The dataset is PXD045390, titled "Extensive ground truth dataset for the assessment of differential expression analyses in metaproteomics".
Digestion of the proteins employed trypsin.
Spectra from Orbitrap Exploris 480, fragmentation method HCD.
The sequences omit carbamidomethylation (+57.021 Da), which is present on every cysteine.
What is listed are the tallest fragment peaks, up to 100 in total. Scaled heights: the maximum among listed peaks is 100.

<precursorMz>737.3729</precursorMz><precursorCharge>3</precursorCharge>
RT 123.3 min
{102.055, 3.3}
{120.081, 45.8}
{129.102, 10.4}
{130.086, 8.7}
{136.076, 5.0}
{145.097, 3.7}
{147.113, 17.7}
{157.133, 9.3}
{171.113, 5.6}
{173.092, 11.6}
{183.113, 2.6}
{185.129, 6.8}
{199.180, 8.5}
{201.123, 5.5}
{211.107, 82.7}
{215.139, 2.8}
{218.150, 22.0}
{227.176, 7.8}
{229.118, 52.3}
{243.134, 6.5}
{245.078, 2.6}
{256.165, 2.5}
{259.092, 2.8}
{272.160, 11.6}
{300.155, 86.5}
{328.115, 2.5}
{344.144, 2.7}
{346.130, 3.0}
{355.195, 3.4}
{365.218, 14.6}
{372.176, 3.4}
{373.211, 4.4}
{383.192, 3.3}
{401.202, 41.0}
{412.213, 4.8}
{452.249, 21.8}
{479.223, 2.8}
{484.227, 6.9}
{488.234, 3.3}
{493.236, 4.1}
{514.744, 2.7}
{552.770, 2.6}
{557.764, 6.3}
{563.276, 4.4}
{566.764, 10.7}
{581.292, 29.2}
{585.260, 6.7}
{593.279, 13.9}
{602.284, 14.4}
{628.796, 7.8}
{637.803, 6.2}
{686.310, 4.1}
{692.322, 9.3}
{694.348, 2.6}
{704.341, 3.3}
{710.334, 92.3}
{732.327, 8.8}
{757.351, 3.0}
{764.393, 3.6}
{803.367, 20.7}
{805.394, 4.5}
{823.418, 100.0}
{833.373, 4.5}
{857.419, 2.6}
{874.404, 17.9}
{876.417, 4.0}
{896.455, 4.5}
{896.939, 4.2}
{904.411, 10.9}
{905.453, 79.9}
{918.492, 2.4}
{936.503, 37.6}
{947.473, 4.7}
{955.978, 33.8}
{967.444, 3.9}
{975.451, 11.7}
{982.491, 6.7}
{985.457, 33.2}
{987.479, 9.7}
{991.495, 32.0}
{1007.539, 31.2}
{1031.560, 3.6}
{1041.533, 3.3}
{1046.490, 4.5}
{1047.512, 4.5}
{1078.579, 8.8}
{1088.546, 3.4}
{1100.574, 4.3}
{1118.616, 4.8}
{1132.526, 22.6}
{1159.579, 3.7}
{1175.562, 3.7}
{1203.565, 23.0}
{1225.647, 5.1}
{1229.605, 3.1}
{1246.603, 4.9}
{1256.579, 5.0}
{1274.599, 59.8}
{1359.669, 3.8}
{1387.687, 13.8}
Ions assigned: y1 +K at 147.113, y2 +A at 218.150, y3 +F at 365.218, y3(2+) at 183.113, y4 +S at 452.249, y5 +E at 581.292, y6 +E at 710.334, y7 +L at 823.418, y7(2+) at 412.213, y8 +L at 936.503, y9 +A at 1007.539, y10 +A at 1078.579, y11 +F at 1225.647, y16(2+) at 905.453, y17(2+) +T at 955.978, y18(2+) +A at 991.495, b2 +[Acetyl]-SV at 229.118, b3 +A at 300.155, b4 +T at 401.202, b9 at 985.457, b9(2+) at 493.236, b10 +F at 1132.526, b10(2+) at 566.764, b11 +A at 1203.565, b11(2+) at 602.284, b12 +A at 1274.599, b12(2+) at 637.803, b13 +L at 1387.687, b13(2+) at 694.348, y1-18 at 129.102, y1-17 at 130.086, y5-18 at 563.276, y6-18 at 692.322, y8-18 at 918.492, y16-18(2+) at 896.455, y16-17(2+) at 896.939, y18-18(2+) at 982.491, b2-18 at 211.107, b4-18 at 383.192, b9-18 at 967.444, b9-18(2+) at 484.227, b10-18(2+) at 557.764, b11-18(2+) at 593.279, b12-18 at 1256.579, b12-18(2+) at 628.796, a1 at 102.055, a2 at 201.123, a3 at 272.160, a11 at 1175.562, a12 at 1246.603, internal-AT-28 at 145.097, internal-AL-28 at 157.133, internal-VA at 171.113, internal-AT at 173.092, internal-AL at 185.129, internal-LL-28 at 199.180, internal-LE-28 at 215.139, internal-LL at 227.176, internal-LE at 243.134, internal-ED at 245.078, internal-AAL at 256.165, internal-EE at 259.092, internal-LEE at 372.176, internal-PSRED at 585.260, internal-PSREDF at 732.327, Imm-F at 120.081
Suggested sequence: [Acetyl]-SVATPSREDFAALLEESFAK 0.99
Calculated monoisotopic mass: 2209.0903 Da
Intensity explained: 88%
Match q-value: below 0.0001
Stretches of unproven order: S1-V2, P5-D9